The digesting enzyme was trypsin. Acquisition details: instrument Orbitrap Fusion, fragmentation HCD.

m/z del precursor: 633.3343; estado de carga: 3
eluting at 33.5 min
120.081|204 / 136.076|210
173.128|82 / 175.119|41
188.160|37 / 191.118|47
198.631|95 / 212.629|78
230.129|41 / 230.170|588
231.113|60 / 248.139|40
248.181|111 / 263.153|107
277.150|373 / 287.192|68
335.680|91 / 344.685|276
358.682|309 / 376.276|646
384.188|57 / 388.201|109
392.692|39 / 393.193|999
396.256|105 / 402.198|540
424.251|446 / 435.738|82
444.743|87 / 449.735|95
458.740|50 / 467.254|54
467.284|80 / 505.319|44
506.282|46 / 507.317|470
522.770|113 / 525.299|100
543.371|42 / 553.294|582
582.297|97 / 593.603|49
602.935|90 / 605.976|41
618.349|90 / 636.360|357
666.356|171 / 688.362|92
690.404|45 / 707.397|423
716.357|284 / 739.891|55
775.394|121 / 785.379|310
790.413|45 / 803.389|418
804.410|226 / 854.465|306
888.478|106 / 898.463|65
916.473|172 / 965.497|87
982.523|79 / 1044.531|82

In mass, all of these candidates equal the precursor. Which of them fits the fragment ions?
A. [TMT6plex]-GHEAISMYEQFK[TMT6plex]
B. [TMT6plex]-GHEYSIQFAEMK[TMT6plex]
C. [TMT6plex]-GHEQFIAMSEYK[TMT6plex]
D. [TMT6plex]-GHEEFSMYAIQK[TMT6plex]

(B)
The counts of b and y ions that match are 6 for A, 19 for B, 6 for C and 6 for D.

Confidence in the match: near certain
Interpreted peaks: 120.081 (imm(F)); 136.076 (imm(Y)); 212.629 (b(2)++); 230.170 (intact tag); 277.150 (b(3)++); 287.192 (b(1)); 358.682 (b(4)++); 376.276 (y(1)); 393.193 (b(5)-H2O++); 396.256 (a(2)); 402.198 (b(5)++); 424.251 (b(2)); 449.735 (b(6)-H2O++); 458.740 (b(6)++); 507.317 (y(2)); 522.770 (b(7)++); 525.299 (a(3)); 553.294 (b(3)); 618.349 (y(3)-H2O); 636.360 (y(3)); 688.362 (a(4)); 707.397 (y(4)); 716.357 (b(4)); 775.394 (a(5)); 785.379 (b(5)-H2O); 803.389 (b(5)); 854.465 (y(5)); 888.478 (a(6)); 898.463 (b(6)-H2O); 916.473 (b(6)); 965.497 (y(6)-NH3); 982.523 (y(6)); 1044.531 (b(7))